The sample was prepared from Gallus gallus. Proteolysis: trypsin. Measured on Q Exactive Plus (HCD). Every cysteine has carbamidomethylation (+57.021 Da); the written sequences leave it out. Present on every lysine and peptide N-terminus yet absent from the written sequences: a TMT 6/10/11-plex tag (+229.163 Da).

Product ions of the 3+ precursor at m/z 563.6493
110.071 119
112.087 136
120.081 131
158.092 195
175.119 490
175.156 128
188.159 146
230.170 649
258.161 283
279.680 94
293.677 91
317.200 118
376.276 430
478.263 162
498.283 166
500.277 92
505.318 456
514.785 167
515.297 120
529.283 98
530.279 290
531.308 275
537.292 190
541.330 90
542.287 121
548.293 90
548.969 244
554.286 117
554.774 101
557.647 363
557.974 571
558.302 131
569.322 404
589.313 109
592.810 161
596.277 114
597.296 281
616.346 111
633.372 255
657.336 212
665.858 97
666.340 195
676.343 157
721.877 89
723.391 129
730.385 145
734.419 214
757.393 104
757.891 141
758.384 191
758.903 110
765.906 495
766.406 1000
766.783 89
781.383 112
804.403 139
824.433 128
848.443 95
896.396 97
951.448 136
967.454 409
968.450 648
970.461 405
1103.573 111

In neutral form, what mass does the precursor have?
First m/z − 1.00728, then × 3: 1687.926 Da.

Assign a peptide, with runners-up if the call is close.
ERAPGTNTQEK (near certain)

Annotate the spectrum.
| m/z | ion |
|---|---|
| 376.28 | y(1) |
| 505.32 | y(2) |
| 633.37 | y(3) |
| 734.42 | y(4) |
| 1103.57 | y(8) |
| 665.86 | y(10)^2+ |
| 258.16 | b(2)^2+ |
| 293.68 | b(3)^2+ |
| 478.26 | b(7)^2+ |
| 592.81 | b(9)^2+ |
| 657.34 | b(10)^2+ |
| 616.35 | y(3)-NH3 |
| 498.28 | b(2)-NH3 |
| 569.32 | b(3)-NH3 |
| 723.39 | b(5)-NH3 |
| 824.43 | b(6)-NH3 |
| 557.65 | precursor-H2O^3+ |
| 557.97 | precursor-NH3^3+ |
| 112.09 | R-NH3 immonium |
| 230.17 | tag ion |

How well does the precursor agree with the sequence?
theoretical_mz=563.6492; error=+0.1 ppm.

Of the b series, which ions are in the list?
b2, b3, b7, b9 and b10.

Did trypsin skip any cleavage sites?
The chain stayed uncut after R2, which makes 1.

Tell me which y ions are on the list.
y1, y2, y3, y4, y8 and y10.